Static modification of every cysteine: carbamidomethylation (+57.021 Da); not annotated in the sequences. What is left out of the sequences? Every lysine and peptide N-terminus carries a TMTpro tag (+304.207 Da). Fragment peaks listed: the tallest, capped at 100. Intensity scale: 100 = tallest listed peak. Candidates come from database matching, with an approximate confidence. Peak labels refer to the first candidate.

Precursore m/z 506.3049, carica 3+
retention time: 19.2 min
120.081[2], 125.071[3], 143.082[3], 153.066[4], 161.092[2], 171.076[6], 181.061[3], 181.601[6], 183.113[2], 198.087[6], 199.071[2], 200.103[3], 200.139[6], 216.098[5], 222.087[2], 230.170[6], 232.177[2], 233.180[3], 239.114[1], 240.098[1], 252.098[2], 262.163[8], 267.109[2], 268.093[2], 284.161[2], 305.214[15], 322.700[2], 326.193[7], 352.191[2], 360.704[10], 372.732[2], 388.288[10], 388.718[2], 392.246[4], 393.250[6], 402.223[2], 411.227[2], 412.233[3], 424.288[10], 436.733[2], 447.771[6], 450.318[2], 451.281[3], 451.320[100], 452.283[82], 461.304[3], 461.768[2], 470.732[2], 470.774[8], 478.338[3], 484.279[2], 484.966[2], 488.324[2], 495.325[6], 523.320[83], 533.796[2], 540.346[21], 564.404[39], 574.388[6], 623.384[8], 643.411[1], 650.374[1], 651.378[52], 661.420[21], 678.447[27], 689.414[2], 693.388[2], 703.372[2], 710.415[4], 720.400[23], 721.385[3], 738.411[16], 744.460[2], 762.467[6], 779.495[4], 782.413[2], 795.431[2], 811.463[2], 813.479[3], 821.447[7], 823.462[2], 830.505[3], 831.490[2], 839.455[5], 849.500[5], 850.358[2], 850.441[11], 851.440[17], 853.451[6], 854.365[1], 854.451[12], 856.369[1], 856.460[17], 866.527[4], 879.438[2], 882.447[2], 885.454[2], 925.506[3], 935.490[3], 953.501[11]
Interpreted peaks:
451.320 → y(1) +K
564.404 → y(2) +L
678.447 → y(3) +N
779.495 → y(4) +T
866.527 → y(5) +S
452.283 → b(1) +F
523.320 → b(2) +A
651.378 → b(3) +Q
738.411 → b(4) +S
839.455 → b(5) +T
953.501 → b(6) +N
661.420 → y(3)-NH3
762.467 → y(4)-NH3
849.500 → y(5)-NH3
720.400 → b(4)-H2O
721.385 → b(4)-NH3
821.447 → b(5)-H2O
935.490 → b(6)-H2O
424.288 → a(1)
495.325 → a(2)
623.384 → a(3)
710.415 → a(4)
811.463 → a(5)
925.506 → a(6)
198.087 → int. QS-H2O
200.103 → int. AQ
216.098 → int. QS
120.081 → F immonium
305.214 → whole tag
Proposed peptides: {"FAQSTNLK": 0.99}
Mods: only the fixed ones
Calculated monoisotopic mass: 1515.8906 Da
Share of listed intensity explained: 66%
Cleavages seen: 7 of 7
Measured neutral mass: 1515.893 Da
Order not shown by the fragments: none

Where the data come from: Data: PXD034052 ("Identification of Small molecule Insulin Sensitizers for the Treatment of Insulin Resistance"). Organism(s): Mus musculus. The study develops a luminescence-based high-throughput assay for GLUT4 translocation and identifies a small-molecule insulin sensitizer that acts through Unc119 proteins, independently of PPAR. Proteomics samples were TMTpro 16-plex labelled, pooled and fractionated, so each run holds a mix of conditions. Sample details: multiplex: pooled TMTpro-16plex channels of mixed experimental conditions. Protease: trypsin. Fragment spectra were generated by HCD and measured on Orbitrap Eclipse.